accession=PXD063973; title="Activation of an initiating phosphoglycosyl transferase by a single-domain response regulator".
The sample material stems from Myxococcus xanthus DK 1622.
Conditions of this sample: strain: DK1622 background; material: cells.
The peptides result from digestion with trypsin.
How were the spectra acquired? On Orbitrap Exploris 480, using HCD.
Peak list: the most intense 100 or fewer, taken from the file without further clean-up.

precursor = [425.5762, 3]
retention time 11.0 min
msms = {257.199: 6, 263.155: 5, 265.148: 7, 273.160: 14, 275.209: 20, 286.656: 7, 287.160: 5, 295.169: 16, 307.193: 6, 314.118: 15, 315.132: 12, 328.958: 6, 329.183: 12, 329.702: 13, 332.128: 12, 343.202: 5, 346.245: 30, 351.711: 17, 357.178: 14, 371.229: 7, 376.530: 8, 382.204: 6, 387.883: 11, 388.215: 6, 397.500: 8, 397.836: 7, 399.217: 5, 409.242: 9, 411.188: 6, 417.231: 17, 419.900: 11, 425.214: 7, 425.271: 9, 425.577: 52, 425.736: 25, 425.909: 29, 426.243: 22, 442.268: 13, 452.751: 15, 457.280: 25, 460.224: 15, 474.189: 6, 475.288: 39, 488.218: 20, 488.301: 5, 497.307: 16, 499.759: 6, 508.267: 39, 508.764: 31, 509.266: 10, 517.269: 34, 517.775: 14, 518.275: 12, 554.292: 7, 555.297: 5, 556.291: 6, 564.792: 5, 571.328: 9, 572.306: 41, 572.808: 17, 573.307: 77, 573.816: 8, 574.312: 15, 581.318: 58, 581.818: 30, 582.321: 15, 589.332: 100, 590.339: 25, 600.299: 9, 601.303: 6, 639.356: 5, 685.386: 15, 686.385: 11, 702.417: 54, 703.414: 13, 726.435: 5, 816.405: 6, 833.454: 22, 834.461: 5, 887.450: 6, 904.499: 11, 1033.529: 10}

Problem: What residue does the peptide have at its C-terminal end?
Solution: Lysine, K.

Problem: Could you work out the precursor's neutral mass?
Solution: Taking the proton mass 1.00728 off the m/z and then multiplying by 3 gives 1273.707 Da.

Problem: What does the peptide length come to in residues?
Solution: 11 residues.

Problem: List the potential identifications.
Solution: LKEAMLNEAKK (very strong, 99%)

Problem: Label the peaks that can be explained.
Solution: 257.199 -> y2-H2O, 275.209 -> y2, 286.656 -> y5-NH3++, 287.160 -> y5-NH3++ M+1, 295.169 -> y5++, 314.118 -> int EAM-H2O, 315.132 -> int NEA, 329.183 -> int KEA, 332.128 -> int EAM, 343.202 -> y6-NH3++, 346.245 -> y3, 351.711 -> y6++, 357.178 -> int LNE, 371.229 -> b3, 387.883 -> y10+++, 388.215 -> y10+++ M+1, 417.231 -> y7++, 419.900 -> p-NH3+++, 425.577 -> p+++, 425.909 -> p+++ M+1, 426.243 -> p+++ M+2, 442.268 -> b4, 452.751 -> y8++, 457.280 -> y4-H2O, 460.224 -> int KEAM, 475.288 -> y4, 488.218 -> int MLNE, 508.267 -> y9-H2O++, 508.764 -> y9-H2O++ M+1, 509.266 -> y9-H2O++ M+2, 517.269 -> y9++, 517.775 -> y9++ M+1, 518.275 -> y9++ M+2, 556.291 -> b10-NH3++, 572.306 -> y5-NH3, 573.307 -> b5, 574.312 -> b5 M+1, 581.318 -> y10++, 581.818 -> y10++ M+1, 582.321 -> y10++ M+2, 589.332 -> y5, 590.339 -> y5 M+1, 685.386 -> y6-NH3, 686.385 -> y6-NH3 M+1, 702.417 -> y6, 703.414 -> y6 M+1, 833.454 -> y7, 834.461 -> y7 M+1, 904.499 -> y8, 1033.529 -> y9